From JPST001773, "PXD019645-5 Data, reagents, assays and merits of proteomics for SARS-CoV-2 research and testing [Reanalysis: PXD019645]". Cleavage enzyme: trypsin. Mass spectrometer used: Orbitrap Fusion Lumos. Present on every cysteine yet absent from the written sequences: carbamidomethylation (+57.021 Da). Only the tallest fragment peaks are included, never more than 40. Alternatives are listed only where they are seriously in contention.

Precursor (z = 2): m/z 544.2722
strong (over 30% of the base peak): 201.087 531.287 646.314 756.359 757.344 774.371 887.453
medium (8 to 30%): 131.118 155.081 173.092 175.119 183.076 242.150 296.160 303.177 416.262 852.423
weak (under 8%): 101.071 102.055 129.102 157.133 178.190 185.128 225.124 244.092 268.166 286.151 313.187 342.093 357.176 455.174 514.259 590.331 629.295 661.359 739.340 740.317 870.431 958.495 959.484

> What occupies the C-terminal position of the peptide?
Arginine, R.

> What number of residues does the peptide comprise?
Residue count: 9.

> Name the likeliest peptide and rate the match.
EALQDDLQR (99%)

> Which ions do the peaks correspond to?
175.119 = y1; 303.177 = y2; 416.262 = y3; 531.287 = y4; 646.314 = y5; 774.371 = y6; 887.453 = y7; 958.495 = y8; 201.087 = b2; 286.151 = y2-NH3; 514.259 = y4-NH3; 756.359 = y6-H2O; 757.344 = y6-NH3; 870.431 = y7-NH3; 183.076 = b2-H2O; 296.160 = b3-H2O; 102.055 = a1; 173.092 = a2; 157.133 = internal-AL-CO; 185.128 = internal-AL; 242.150 = internal-LQ; 244.092 = internal-QD; 313.187 = internal-ALQ; 357.176 = internal-LQD; 101.071 = imm(Q)